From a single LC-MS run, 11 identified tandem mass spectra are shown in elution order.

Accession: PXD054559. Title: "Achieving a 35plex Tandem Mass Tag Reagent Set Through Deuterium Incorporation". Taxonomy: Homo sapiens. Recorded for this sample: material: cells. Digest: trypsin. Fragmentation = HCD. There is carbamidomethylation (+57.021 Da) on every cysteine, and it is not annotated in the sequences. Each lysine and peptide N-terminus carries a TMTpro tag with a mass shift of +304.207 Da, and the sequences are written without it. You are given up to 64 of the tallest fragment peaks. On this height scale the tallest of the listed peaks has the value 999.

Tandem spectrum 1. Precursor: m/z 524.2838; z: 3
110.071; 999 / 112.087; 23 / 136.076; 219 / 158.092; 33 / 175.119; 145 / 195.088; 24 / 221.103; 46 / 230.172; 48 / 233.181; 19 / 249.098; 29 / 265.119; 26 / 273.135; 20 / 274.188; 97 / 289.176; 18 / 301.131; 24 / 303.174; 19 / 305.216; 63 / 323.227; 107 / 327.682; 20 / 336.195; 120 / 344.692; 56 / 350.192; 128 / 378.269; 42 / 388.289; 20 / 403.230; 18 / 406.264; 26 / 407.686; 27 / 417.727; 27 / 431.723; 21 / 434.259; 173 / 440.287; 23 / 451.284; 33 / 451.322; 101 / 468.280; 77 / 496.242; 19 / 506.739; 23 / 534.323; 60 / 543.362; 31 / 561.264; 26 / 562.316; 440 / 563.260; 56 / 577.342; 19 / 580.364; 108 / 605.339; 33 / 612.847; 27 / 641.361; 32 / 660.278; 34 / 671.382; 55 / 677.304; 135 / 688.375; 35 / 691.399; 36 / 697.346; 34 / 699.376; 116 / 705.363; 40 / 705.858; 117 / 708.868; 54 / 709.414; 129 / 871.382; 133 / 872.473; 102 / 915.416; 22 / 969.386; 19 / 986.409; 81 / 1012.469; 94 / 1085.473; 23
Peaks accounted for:
| m/z | ion |
|---|---|
| 110.071 | Imm-H |
| 136.076 | Imm-Y |
| 273.135 | internal-HY-CO |
| 301.131 | internal-HY |
| 305.216 | tag ion |
| 350.192 | b3(2+) |
| 406.264 | a1 |
| 431.723 | b4(2+) |
| 434.259 | b1 |
| 451.322 | y1 |
| 496.242 | b5(2+) |
| 534.323 | a2 |
| 562.316 | b2 |
| 580.364 | y2 |
| 671.382 | a3 |
| 691.399 | y3-H2O |
| 699.376 | b3 |
| 709.414 | y3 |
| 872.473 | y4 |
Putative peptide: EQHYEEK
How sure: 99%
Share of listed intensity explained: 57%
Cleavages seen: 6 of 6

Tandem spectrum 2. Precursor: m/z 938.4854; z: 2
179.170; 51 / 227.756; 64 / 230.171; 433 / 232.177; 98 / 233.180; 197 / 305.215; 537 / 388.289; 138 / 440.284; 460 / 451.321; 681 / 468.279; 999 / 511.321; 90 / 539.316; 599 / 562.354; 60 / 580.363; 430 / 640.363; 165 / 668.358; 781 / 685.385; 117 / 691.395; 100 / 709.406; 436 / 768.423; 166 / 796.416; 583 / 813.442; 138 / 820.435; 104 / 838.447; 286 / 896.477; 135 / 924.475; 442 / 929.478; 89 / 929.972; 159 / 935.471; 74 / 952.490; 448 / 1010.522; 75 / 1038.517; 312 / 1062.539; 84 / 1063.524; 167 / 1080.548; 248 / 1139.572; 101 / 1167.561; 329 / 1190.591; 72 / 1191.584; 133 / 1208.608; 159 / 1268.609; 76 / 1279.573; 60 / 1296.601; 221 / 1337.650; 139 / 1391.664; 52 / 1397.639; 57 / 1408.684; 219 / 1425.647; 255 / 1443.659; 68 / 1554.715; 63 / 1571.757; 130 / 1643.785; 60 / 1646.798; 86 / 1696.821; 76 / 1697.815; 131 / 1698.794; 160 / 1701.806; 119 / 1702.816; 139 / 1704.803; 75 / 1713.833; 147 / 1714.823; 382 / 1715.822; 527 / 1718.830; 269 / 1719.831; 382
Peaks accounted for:
| m/z | ion |
|---|---|
| 305.215 | tag ion |
| 440.284 | a1 |
| 451.321 | y1 |
| 468.279 | b1 |
| 511.321 | a2 |
| 539.316 | b2 |
| 562.354 | y2-H2O |
| 580.363 | y2 |
| 640.363 | a3 |
| 668.358 | b3 |
| 691.395 | y3-H2O |
| 709.406 | y3 |
| 768.423 | a4 |
| 796.416 | b4 |
| 820.435 | y4-H2O |
| 838.447 | y4 |
| 896.477 | a5 |
| 924.475 | b5 |
| 929.478 | precursor-H2O(2+) |
| 929.972 | precursor-NH3(2+) |
| 935.471 | y5-NH3 |
| 952.490 | y5 |
| 1010.522 | a6 |
| 1038.517 | b6 |
| 1062.539 | y6-H2O |
| 1063.524 | y6-NH3 |
| 1080.548 | y6 |
| 1139.572 | a7 |
| 1167.561 | b7 |
| 1190.591 | y7-H2O |
| 1191.584 | y7-NH3 |
| 1208.608 | y7 |
| 1268.609 | a8 |
| 1279.573 | b8-NH3 |
| 1296.601 | b8 |
| 1337.650 | y8 |
| 1391.664 | y9-NH3 |
| 1408.684 | y9 |
| 1425.647 | b9 |
Putative peptide: YAEQQNEEEK
How sure: 99%
Share of listed intensity explained: 72%
Cleavages seen: 9 of 9

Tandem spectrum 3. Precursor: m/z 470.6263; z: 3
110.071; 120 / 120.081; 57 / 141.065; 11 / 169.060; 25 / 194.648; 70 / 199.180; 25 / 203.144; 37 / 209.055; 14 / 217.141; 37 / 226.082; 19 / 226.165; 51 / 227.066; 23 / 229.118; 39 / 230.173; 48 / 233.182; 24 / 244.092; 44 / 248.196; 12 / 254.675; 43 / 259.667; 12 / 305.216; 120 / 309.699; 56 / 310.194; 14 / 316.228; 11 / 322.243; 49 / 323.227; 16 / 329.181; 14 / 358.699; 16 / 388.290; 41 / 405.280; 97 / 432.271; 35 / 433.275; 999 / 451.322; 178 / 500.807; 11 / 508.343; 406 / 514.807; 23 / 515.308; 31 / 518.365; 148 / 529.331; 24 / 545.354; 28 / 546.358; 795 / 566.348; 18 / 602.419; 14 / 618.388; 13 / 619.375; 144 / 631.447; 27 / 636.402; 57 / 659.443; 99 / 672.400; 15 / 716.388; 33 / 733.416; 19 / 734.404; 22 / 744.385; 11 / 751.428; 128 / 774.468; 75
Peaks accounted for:
| m/z | ion |
|---|---|
| 226.165 | y1(2+) |
| 229.118 | internal-ID |
| 244.092 | internal-DQ |
| 254.675 | y2(2+) |
| 305.216 | tag ion |
| 310.194 | y3-NH3(2+) |
| 405.280 | a1 |
| 433.275 | b1 |
| 451.322 | y1 |
| 508.343 | y2 |
| 518.365 | a2 |
| 529.331 | b2-NH3 |
| 546.358 | b2 |
| 618.388 | y3-H2O |
| 619.375 | y3-NH3 |
| 631.447 | a3 |
| 636.402 | y3 |
| 659.443 | b3 |
| 733.416 | y4-H2O |
| 734.404 | y4-NH3 |
| 751.428 | y4 |
| 774.468 | b4 |
Putative peptide: QLIDQGK
How sure: 99%
Share of listed intensity explained: 79%
Cleavages seen: 6 of 6

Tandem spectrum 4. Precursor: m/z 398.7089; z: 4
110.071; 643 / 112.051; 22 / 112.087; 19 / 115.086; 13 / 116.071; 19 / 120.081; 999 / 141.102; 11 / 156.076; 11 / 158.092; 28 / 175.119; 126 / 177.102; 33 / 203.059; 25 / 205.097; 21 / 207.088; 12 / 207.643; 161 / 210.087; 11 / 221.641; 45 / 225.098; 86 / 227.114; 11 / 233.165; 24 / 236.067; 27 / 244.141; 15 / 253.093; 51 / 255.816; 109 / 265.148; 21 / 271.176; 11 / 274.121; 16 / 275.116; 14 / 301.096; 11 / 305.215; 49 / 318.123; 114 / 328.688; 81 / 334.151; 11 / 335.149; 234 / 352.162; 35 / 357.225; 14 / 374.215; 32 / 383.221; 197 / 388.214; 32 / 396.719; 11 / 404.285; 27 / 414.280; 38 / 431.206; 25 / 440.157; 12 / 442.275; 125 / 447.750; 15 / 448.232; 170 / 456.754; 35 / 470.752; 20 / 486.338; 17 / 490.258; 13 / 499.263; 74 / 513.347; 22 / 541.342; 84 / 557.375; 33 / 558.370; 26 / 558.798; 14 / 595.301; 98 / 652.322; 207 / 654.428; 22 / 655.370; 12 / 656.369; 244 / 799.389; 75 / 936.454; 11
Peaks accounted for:
| m/z | ion |
|---|---|
| 110.071 | Imm-H |
| 112.087 | Imm-R-NH3 |
| 120.081 | Imm-F |
| 158.092 | y1-NH3 |
| 175.119 | y1 |
| 177.102 | internal-FG-CO |
| 205.097 | internal-FG |
| 221.641 | b1(2+) |
| 225.098 | internal-DH-CO |
| 253.093 | internal-DH |
| 265.148 | b4(3+) |
| 271.176 | b2(2+) |
| 274.121 | internal-IC |
| 305.215 | tag ion |
| 318.123 | y2-NH3 |
| 328.688 | b3(2+) |
| 335.149 | y2 |
| 352.162 | internal-VDH |
| 388.214 | b4-H2O(2+) |
| 414.280 | a1 |
| 431.206 | y3-NH3 |
| 442.275 | b1 |
| 448.232 | y3 |
| 470.752 | b5(2+) |
| 490.258 | b6-H2O(2+) |
| 499.263 | b6(2+) |
| 513.347 | a2 |
| 541.342 | b2 |
| 595.301 | y4 |
| 652.322 | y5 |
| 656.369 | b3 |
| 799.389 | y6 |
| 936.454 | y7 |
Putative peptide: HVDHFGFICR
How sure: 99%
Share of listed intensity explained: 80%
Cleavages seen: 9 of 9

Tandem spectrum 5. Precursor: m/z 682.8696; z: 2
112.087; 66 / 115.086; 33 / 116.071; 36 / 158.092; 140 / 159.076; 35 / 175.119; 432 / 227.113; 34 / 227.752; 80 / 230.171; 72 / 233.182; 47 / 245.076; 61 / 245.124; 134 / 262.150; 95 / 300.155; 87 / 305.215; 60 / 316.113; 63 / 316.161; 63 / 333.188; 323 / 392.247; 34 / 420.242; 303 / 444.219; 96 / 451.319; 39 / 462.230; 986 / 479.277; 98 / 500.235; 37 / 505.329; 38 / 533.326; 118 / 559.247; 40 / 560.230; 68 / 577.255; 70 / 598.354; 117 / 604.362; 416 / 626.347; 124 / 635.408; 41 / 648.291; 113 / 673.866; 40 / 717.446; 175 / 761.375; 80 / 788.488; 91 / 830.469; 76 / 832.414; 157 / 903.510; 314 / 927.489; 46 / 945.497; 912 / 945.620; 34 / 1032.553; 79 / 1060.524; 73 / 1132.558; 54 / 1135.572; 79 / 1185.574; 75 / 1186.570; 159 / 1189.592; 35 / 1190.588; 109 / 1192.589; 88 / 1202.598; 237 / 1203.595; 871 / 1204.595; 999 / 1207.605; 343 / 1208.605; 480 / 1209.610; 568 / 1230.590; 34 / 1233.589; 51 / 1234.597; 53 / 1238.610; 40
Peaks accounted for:
| m/z | ion |
|---|---|
| 112.087 | Imm-R-NH3 |
| 158.092 | y1-NH3 |
| 159.076 | internal-AS |
| 175.119 | y1 |
| 245.076 | internal-DE |
| 245.124 | y2-NH3 |
| 262.150 | y2 |
| 300.155 | internal-LAD |
| 305.215 | tag ion |
| 316.113 | internal-ADE |
| 316.161 | y3-NH3 |
| 333.188 | y3 |
| 392.247 | a1 |
| 420.242 | b1 |
| 444.219 | y4-H2O |
| 462.230 | y4 |
| 505.329 | a2 |
| 533.326 | b2 |
| 559.247 | y5-H2O |
| 560.230 | y5-NH3 |
| 577.255 | y5 |
| 604.362 | b3 |
| 648.291 | y6 |
| 673.866 | precursor-H2O(2+) |
| 717.446 | b4 |
| 761.375 | y7 |
| 788.488 | b5 |
| 832.414 | y8 |
| 903.510 | b6 |
| 927.489 | y9-H2O |
| 945.497 | y9 |
| 1032.553 | b7 |
Putative peptide: DLALADEASR
How sure: 99%
Share of listed intensity explained: 52%
Cleavages seen: 9 of 9

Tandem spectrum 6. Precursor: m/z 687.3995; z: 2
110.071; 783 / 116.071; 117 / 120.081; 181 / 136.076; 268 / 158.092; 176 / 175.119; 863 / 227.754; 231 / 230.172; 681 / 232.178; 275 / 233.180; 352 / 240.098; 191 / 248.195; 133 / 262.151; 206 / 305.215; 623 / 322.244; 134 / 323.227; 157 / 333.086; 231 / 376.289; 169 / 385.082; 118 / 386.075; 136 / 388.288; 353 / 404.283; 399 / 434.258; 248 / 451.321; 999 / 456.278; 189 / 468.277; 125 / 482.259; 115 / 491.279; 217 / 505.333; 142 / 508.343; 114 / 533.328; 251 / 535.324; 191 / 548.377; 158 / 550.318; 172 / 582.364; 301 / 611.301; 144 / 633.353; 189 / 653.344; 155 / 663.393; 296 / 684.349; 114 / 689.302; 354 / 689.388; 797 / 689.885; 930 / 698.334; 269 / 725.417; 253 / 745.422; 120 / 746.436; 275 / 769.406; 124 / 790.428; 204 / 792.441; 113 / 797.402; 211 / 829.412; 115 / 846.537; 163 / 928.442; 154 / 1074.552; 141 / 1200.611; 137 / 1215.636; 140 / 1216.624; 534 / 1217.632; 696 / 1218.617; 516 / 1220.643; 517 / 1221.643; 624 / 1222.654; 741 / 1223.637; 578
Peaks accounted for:
| m/z | ion |
|---|---|
| 305.215 | tag ion |
| 451.321 | y1 |
| 505.333 | b2 |
| 548.377 | a3 |
| 582.364 | y2 |
| 663.393 | b4 |
| 792.441 | b5 |
Putative peptide: LSASEMK
How sure: 90%
Share of listed intensity explained: 13%
Cleavages seen: 4 of 6

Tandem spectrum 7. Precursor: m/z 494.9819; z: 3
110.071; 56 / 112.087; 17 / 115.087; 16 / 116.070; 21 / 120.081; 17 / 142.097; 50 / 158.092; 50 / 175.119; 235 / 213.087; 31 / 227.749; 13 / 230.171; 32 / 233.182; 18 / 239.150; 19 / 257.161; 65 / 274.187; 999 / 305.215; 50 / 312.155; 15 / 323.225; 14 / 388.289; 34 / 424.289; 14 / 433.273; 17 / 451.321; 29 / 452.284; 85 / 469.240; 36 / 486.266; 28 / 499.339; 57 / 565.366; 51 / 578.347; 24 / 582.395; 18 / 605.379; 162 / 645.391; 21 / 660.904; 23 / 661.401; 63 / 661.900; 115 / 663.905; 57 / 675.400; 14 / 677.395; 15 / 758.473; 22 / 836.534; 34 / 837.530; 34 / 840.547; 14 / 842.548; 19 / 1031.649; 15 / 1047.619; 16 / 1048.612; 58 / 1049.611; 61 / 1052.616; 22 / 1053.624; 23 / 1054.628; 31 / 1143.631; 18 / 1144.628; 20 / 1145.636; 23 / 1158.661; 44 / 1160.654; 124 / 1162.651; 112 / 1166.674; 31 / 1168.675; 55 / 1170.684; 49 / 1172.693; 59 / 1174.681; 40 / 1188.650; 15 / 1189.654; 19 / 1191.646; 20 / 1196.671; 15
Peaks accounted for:
| m/z | ion |
|---|---|
| 112.087 | Imm-R-NH3 |
| 120.081 | Imm-F |
| 158.092 | y1-NH3 |
| 175.119 | y1 |
| 213.087 | internal-PD |
| 257.161 | y2-NH3 |
| 274.187 | y2 |
| 305.215 | tag ion |
| 312.155 | internal-PDV |
| 424.289 | a1 |
| 452.284 | b1 |
| 469.240 | y4-NH3 |
| 486.266 | y4 |
| 499.339 | b3(2+) |
| 565.366 | b2 |
| 605.379 | b5(2+) |
| 645.391 | internal-KPD |
| 758.473 | internal-LKPD |
| 1031.649 | y6 |
Putative peptide: FLKPDVR
How sure: 99%
Share of listed intensity explained: 55%
Cleavages seen: 5 of 6

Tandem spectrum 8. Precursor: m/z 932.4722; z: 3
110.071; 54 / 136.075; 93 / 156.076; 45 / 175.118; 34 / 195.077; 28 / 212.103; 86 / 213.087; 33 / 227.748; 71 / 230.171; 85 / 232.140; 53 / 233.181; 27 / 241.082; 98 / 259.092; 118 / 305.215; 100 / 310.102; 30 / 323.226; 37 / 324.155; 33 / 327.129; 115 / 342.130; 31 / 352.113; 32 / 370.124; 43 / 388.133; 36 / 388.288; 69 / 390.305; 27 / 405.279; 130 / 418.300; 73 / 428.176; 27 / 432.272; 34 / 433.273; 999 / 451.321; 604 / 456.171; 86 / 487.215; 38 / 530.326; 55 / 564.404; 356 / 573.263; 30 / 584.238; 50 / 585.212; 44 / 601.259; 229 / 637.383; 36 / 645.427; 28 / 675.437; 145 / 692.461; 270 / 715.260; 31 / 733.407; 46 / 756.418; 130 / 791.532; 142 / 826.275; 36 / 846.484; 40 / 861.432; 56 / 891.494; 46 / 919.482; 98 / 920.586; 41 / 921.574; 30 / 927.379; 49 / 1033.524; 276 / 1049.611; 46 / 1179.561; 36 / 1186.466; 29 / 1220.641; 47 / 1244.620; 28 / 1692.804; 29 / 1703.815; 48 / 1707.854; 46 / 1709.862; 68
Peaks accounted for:
| m/z | ion |
|---|---|
| 136.075 | Imm-Y |
| 212.103 | internal-NP |
| 241.082 | internal-EE-H2O |
| 259.092 | internal-EE |
| 305.215 | tag ion |
| 324.155 | internal-PPE |
| 327.129 | internal-PND |
| 370.124 | internal-EEE-H2O |
| 388.133 | internal-EEE |
| 405.279 | a1 |
| 433.273 | b1 |
| 451.321 | y1 |
| 456.171 | internal-PNDE |
| 487.215 | internal-PPEY |
| 530.326 | b2 |
| 564.404 | y2 |
| 585.212 | internal-PNDEE |
| 601.259 | internal-PPEYN |
| 675.437 | y3-NH3 |
| 692.461 | y3 |
| 756.418 | b4 |
| 791.532 | y4 |
| 891.494 | a5 |
| 919.482 | b5 |
| 920.586 | y5 |
| 1033.524 | b6 |
| 1049.611 | y6 |
| 1244.620 | b8 |
Putative peptide: QPPEYNPNDEEEEEVQLK
How sure: 99%
Share of listed intensity explained: 75%
Cleavages seen: 12 of 17

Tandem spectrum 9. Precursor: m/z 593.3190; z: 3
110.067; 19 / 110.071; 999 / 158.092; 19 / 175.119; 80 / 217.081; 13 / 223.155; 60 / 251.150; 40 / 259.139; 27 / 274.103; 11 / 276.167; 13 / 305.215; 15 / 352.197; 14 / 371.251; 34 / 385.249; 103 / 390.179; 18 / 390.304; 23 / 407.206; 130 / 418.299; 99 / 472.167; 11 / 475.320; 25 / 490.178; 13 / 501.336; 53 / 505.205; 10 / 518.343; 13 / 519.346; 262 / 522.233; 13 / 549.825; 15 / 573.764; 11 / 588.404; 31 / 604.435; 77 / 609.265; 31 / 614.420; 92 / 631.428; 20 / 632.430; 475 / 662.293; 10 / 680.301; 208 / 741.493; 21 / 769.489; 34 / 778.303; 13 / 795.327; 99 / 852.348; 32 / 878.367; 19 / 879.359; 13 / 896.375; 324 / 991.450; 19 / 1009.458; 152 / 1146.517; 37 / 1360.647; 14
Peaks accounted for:
| m/z | ion |
|---|---|
| 110.071 | Imm-H |
| 158.092 | y1-NH3 |
| 175.119 | y1 |
| 217.081 | internal-TD |
| 223.155 | internal-LH-CO |
| 251.150 | internal-LH |
| 259.139 | y2-NH3 |
| 274.103 | internal-DAS |
| 276.167 | y2 |
| 305.215 | tag ion |
| 352.197 | internal-TLH |
| 385.249 | b4(2+) |
| 390.179 | y3-NH3 |
| 390.304 | a1 |
| 407.206 | y3 |
| 418.299 | b1 |
| 501.336 | b2-H2O |
| 505.205 | y4-NH3 |
| 519.346 | b2 |
| 522.233 | y4 |
| 549.825 | b7(2+) |
| 573.764 | y10(2+) |
| 604.435 | a3 |
| 609.265 | y5 |
| 614.420 | b3-H2O |
| 632.430 | b3 |
| 662.293 | y6-H2O |
| 680.301 | y6 |
| 741.493 | a4 |
| 769.489 | b4 |
| 778.303 | y7-NH3 |
| 795.327 | y7 |
| 878.367 | y8-H2O |
| 879.359 | y8-NH3 |
| 896.375 | y8 |
| 991.450 | y9-H2O |
| 1009.458 | y9 |
| 1146.517 | y10 |
| 1360.647 | y12 |
Putative peptide: ITLHITDASDMTR
How sure: 99%
Share of listed intensity explained: 95%
Cleavages seen: 12 of 12

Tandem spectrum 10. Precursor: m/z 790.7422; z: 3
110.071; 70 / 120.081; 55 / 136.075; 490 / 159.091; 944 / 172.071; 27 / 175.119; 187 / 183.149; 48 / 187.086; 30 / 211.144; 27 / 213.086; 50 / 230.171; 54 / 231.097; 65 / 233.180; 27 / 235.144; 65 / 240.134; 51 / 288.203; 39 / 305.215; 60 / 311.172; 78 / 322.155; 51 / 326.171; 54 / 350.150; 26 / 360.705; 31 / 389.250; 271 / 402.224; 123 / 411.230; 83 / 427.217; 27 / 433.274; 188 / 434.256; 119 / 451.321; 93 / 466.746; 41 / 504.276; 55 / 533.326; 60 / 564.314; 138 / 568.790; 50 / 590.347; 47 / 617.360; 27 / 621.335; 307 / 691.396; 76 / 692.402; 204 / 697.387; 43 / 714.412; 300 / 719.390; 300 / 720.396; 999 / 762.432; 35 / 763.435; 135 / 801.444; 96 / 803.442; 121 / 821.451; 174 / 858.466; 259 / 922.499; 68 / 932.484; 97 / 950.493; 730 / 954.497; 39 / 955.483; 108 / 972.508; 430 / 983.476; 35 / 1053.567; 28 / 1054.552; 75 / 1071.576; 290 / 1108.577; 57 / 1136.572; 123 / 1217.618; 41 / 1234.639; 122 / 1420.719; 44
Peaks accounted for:
| m/z | ion |
|---|---|
| 136.075 | Imm-Y |
| 159.091 | Imm-W |
| 172.071 | internal-NG |
| 175.119 | y1 |
| 183.149 | internal-PI-CO |
| 211.144 | internal-PI |
| 213.086 | internal-TE-H2O |
| 231.097 | internal-TE |
| 288.203 | y2 |
| 305.215 | tag ion |
| 322.155 | internal-WY-CO |
| 326.171 | internal-PID |
| 350.150 | internal-WY |
| 389.250 | y3 |
| 427.217 | internal-PIDT |
| 433.274 | b1 |
| 504.276 | y4 |
| 564.314 | b2 |
| 617.360 | y5 |
| 621.335 | b3 |
| 692.402 | a4 |
| 697.387 | y6-NH3 |
| 714.412 | y6 |
| 720.396 | b4 |
| 801.444 | y7 |
| 803.442 | b5-H2O |
| 821.451 | b5 |
| 858.466 | y8 |
| 922.499 | a6 |
| 932.484 | b6-H2O |
| 950.493 | b6 |
| 954.497 | y9-H2O |
| 955.483 | y9-NH3 |
| 972.508 | y9 |
| 1053.567 | y10-H2O |
| 1054.552 | y10-NH3 |
| 1071.576 | y10 |
| 1108.577 | a7 |
| 1136.572 | b7 |
| 1217.618 | y11-NH3 |
| 1234.639 | y11 |
| 1420.719 | y12 |
Putative peptide: QMGVTEWYVNGSPIDTLR
How sure: 99%
Share of listed intensity explained: 82%
Cleavages seen: 17 of 17

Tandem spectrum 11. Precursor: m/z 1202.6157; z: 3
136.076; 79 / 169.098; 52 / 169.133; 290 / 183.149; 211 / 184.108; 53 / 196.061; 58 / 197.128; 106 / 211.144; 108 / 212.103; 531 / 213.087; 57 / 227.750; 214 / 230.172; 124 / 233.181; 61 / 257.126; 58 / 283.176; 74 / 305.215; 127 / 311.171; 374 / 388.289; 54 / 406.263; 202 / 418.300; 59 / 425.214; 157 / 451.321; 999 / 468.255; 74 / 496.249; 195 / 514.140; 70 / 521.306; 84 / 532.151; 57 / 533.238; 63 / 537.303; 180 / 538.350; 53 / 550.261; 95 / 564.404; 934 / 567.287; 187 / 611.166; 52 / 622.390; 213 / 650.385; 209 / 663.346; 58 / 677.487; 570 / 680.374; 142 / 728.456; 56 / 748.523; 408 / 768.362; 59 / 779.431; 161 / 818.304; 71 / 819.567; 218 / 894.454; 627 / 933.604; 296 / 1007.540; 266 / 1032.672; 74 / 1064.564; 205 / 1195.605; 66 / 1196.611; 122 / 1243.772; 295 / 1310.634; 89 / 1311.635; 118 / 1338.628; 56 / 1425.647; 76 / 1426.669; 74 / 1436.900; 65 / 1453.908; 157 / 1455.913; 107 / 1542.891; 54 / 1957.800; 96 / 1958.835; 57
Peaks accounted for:
| m/z | ion |
|---|---|
| 169.133 | internal-PV-CO |
| 183.149 | internal-PL-CO |
| 184.108 | internal-PN-CO |
| 197.128 | internal-PV |
| 211.144 | internal-PL |
| 212.103 | internal-PN |
| 213.087 | internal-DP |
| 257.126 | internal-NAA |
| 305.215 | tag ion |
| 311.171 | internal-PNV |
| 406.263 | b1 |
| 425.214 | internal-PNVN |
| 451.321 | y1 |
| 496.249 | internal-PNVNA |
| 521.306 | internal-PLPNV |
| 537.303 | b2 |
| 564.404 | y2 |
| 567.287 | internal-PNVNAA |
| 622.390 | y9(2+) |
| 650.385 | b3 |
| 677.487 | y3 |
| 748.523 | y4 |
| 779.431 | b4 |
| 819.567 | y5 |
| 894.454 | b5 |
| 933.604 | y6 |
| 1007.540 | b6 |
| 1032.672 | y7 |
| 1064.564 | b7 |
| 1195.605 | b8 |
| 1196.611 | precursor-H2O(3+) |
| 1243.772 | y9 |
| 1310.634 | b9 |
| 1311.635 | b9 iso1 |
| 1425.647 | b10 |
| 1453.908 | y11 |
Putative peptide: TMLEDLGMDDEGDDDPVPLPNVNAAILK
How sure: 99%
Share of listed intensity explained: 81%
Cleavages seen: 19 of 27